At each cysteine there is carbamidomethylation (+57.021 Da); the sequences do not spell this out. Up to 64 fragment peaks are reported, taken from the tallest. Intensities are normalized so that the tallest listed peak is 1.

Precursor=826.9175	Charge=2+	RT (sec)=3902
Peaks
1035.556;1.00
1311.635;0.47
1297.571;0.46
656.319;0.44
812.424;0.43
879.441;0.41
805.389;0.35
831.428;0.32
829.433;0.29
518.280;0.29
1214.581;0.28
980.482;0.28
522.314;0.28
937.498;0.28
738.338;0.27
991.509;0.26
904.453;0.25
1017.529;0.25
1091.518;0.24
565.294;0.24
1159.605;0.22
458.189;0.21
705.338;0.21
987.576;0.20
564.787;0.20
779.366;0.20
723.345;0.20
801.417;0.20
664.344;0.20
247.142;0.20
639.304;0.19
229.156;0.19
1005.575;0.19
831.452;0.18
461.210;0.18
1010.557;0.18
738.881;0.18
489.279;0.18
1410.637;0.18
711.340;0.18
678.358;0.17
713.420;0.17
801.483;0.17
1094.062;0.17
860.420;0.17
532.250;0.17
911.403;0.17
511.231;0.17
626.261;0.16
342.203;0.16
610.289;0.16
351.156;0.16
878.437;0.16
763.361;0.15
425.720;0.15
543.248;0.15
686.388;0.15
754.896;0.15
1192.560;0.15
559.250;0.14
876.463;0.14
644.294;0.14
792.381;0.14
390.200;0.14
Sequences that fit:
1. LDIPAYGALIDGFCK | moderate
2. LDLPAYGALIDGFCK | very low
I/L variants: identical fragment masses.
Neutral mass: 1651.820 Da
Identified fragments, taking the likeliest candidate:
342.20 → b3
511.23 → y4
626.26 → y5
656.32 → y12^2
801.42 → b8
980.48 → y9
1214.58 → y11
1311.64 → y12

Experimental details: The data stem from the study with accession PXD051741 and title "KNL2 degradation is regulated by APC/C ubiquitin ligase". Organism(s): Arabidopsis thaliana. Experimental condition: extract: IgG bead affinity purification, in-gel tryptic digest. Proteins were subjected to digestion with trypsin. The measurements were made on maXis.